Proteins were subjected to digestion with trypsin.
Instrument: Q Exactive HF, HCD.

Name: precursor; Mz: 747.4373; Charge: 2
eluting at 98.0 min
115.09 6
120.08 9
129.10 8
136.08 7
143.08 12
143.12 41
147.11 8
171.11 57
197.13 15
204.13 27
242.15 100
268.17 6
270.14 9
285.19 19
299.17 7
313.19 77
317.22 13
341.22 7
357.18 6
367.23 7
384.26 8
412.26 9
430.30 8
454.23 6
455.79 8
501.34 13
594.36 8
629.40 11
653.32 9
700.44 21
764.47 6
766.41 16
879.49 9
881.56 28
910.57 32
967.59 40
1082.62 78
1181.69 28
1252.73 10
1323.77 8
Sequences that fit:
* AVAAVN[Deamidated]GPIAQAILGK (0.99)
Modifications: deamidation on N6; Molecular formula: C67H116N18O20; Calculated mass: 1492.8613 Da; Backbone bonds with an ion: 13 of 15; Precursor neutral mass: 1492.860 Da; Stretches of unproven order: A1-V2, P8-I9
Fragment annotation: [(115.09, "internal AA-28"), (129.10, "y1-18"), (143.08, "internal AA"), (143.12, "a2"), (147.11, "y1"), (171.11, "b2"), (204.13, "y2"), (242.15, "b3"), (268.17, "internal GPI"), (285.19, "a4"), (313.19, "b4"), (317.22, "y3"), (341.22, "internal VAAV"), (357.18, "internal AAVN[Deamidated]"), (384.26, "a5"), (412.26, "b5"), (430.30, "y4"), (455.79, "y9(2+)"), (501.34, "y5"), (594.36, "internal PIAQAI"), (629.40, "y6"), (700.44, "y7"), (910.57, "y9"), (967.59, "y10"), (1082.62, "y11"), (1181.69, "y12"), (1252.73, "y13"), (1323.77, "y14")]